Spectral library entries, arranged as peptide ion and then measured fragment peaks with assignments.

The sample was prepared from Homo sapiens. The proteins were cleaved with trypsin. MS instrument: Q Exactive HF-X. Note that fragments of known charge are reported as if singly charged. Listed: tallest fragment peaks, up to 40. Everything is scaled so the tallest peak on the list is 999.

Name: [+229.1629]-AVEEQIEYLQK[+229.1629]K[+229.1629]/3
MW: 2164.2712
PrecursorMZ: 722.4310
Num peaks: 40
101.071 69 imm(Q)
102.055 64 imm(E)
110.071 62
136.076 146 imm(Y)
173.150 80
175.119 50
176.160 47
186.153 63
188.160 69
230.171 999 cleaved tag
273.213 149 a1
301.208 329 b1
372.281 76 a2
376.276 278 y1
400.276 221 b2
529.320 212 b3
658.362 237 b4
733.536 131 y2
758.427 50 a5
786.421 330 b5
861.594 157 y3
899.505 121 b6
945.586 96
974.679 150 y4
1028.548 194 b7
1109.658 64
1137.742 207 y5
1191.613 81 b8
1259.731 80
1266.785 82 y6
1766.014 59 y10
1852.031 80
1857.047 49
1937.124 66
1991.140 113
1994.142 80
2008.157 393
2011.167 397
2148.264 63
2165.283 966 p
ID confidence: 99%

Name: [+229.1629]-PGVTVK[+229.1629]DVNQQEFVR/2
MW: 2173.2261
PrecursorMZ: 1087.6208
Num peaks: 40
175.119 123 y1
186.153 17
188.160 22
230.171 272 cleaved tag
288.204 18
384.245 72 b2
421.257 57 y3
455.319 73 a3
483.314 82 b3
514.300 24
584.362 58 b4
683.432 25 b5
710.422 78
920.461 24 y7
1019.530 189 y8
1040.690 19 b6
1078.619 22 p-H2O²⁺
1134.557 38 y9
1155.717 137 b7
1254.784 18 b8
1368.828 29 b9
1491.815 51 y10
1496.888 33 b10
1590.884 34 y11
1624.948 38 b11
1691.932 77 y12
1725.996 16 a12
1753.990 86 b12
1848.021 21 y14
1901.059 61 b13
1945.074 70
2000.094 77
2000.117 35 b14
2017.115 246
2020.121 104
2114.206 24
2130.215 44
2139.183 17
2157.215 125
2174.241 999 p
ID confidence: 99%